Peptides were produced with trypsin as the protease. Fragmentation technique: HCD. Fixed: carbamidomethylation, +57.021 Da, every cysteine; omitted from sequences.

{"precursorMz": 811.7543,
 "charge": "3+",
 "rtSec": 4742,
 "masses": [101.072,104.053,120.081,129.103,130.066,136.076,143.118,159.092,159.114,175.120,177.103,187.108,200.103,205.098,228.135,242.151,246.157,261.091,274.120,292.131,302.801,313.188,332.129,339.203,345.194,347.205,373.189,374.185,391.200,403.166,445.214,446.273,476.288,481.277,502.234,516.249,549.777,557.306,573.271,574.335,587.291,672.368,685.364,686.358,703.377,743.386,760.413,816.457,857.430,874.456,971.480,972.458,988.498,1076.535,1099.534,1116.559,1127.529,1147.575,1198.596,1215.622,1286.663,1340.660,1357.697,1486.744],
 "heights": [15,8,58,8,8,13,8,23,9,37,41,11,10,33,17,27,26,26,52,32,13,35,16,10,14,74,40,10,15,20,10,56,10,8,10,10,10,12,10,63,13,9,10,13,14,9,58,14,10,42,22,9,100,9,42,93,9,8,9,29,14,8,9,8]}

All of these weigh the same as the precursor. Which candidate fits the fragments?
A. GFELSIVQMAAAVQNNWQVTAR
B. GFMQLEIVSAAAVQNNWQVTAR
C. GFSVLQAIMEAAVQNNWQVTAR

Selected: C, GFSVLQAIMEAAVQNNWQVTAR. Totals of matched b and y ions: 15 for A, 15 for B and 20 for C.

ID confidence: 99%
Annotated peaks: 175.120 y1, 246.157 y2, 347.205 y3, 446.273 y4, 574.335 y5, 760.413 y6, 874.456 y7, 988.498 y8, 1116.559 y9, 1215.622 y10, 1286.663 y11, 1357.697 y12, 1486.744 y13, 205.098 b2, 292.131 b3, 391.200 b4, 703.377 b7, 816.457 b8, 1076.535 b10, 1147.575 b11, 557.306 y5-NH3, 743.386 y6-NH3, 857.430 y7-NH3, 971.480 y8-NH3, 1099.534 y9-NH3, 549.777 y9-H2O 2+, 1198.596 y10-NH3, 1340.660 y12-NH3, 274.120 b3-H2O, 373.189 b4-H2O, 685.364 b7-H2O, 686.358 b7-NH3, 177.103 a2, 159.114 internal-SV-CO, 187.108 internal-SV, 200.103 internal-QA, 228.135 internal-VQ, 242.151 internal-LQ, 261.091 internal-ME, 313.188 internal-LQA, 332.129 internal-MEA, 403.166 internal-MEAA, 445.214 internal-AIME, 101.072 immonium Q, 104.053 immonium M, 120.081 immonium F, 159.092 immonium W